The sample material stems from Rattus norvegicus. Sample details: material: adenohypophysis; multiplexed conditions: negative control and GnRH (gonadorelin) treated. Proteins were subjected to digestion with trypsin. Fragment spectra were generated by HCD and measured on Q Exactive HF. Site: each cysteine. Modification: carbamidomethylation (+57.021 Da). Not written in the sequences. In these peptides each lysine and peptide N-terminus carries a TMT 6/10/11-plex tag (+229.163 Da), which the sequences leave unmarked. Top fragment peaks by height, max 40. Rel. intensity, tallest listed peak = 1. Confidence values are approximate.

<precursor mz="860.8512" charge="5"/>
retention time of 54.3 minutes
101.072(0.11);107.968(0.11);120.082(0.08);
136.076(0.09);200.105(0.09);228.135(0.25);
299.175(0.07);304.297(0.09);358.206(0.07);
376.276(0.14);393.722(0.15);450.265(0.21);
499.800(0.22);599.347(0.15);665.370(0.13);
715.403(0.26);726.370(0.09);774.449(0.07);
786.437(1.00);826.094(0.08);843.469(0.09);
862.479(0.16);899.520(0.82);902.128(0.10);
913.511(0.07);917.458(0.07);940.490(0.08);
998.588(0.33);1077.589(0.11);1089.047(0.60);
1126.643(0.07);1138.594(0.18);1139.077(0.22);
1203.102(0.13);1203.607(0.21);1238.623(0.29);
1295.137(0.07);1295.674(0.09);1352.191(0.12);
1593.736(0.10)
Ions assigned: Q immonium = 101.072, F immonium = 120.082, Y immonium = 136.076, int(QA) = 200.105, int(VQ) = 228.135, int(VQA) = 299.175, y5 = 665.370, b4 = 715.403, y16(3+) = 726.370, b5 = 786.437, y19(3+) = 826.094, b6 = 899.520, y7 = 917.458, b7 = 998.588, y16(2+) = 1089.047, b8 = 1126.643, y17(2+) = 1138.594, y18(2+) = 1203.102, y18(2+)+i = 1203.607, y19(2+) = 1238.623, y20(2+) = 1295.137, y21(2+) = 1352.191, y13 = 1593.736
What it could be:
- VEWAALVQAADTLNLAEVPKEPTEGYEHDETFLR: 90%
Precursor mass error: +2.1 ppm
Share of listed intensity explained: 71%
Observed mass: 4299.220 Da
Order not shown by the fragments: V1-A4, A9-L13, P19-E21, P22-E27, H28-D29, E30-R34